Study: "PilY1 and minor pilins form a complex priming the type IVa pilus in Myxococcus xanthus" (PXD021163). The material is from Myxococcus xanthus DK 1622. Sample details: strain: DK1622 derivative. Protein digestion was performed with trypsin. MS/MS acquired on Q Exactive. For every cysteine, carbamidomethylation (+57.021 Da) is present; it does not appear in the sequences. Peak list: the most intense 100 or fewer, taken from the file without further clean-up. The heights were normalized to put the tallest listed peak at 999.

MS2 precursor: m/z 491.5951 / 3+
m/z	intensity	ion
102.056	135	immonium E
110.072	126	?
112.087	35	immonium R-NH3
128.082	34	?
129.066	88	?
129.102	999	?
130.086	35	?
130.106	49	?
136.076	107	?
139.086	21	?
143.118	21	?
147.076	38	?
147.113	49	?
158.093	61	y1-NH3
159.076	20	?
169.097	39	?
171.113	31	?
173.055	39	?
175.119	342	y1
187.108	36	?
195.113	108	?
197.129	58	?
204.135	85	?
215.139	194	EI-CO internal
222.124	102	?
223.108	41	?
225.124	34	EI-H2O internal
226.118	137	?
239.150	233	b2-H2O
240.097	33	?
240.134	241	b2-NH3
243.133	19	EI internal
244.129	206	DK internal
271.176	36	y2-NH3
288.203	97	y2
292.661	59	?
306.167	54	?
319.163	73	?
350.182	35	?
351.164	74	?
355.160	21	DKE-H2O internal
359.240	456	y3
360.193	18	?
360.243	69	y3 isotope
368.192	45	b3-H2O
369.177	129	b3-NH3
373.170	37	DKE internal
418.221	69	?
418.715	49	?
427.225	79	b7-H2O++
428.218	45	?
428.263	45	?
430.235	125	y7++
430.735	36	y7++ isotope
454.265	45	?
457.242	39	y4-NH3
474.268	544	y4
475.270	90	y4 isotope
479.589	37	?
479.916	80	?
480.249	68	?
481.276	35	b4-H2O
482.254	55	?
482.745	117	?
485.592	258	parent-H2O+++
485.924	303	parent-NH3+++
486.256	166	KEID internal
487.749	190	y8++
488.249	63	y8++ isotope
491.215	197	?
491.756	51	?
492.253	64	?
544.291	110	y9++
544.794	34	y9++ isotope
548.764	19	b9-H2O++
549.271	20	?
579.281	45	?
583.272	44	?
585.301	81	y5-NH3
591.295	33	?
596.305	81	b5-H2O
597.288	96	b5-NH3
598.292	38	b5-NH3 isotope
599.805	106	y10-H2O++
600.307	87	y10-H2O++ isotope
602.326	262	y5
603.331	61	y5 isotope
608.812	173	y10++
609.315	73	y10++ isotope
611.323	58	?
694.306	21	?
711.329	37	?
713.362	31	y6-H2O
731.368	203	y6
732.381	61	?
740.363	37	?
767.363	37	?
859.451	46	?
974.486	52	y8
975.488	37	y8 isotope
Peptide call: QKEIDKEQN[Deamidated]ALR (99%)
Modifications: deamidation on N9 | Molecular formula: C61H105N19O23 | Calculated monoisotopic mass: 1471.7631 Da | Error: +0.3 ppm | Share of listed intensity explained: 60% | Backbone bonds with an ion: 10 of 11 | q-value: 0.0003 | Protein: Outer membrane protein, OmpH family (MXAN_4727, Q1D384) | Protein's organism: Myxococcus xanthus | Neutral mass: 1471.763 Da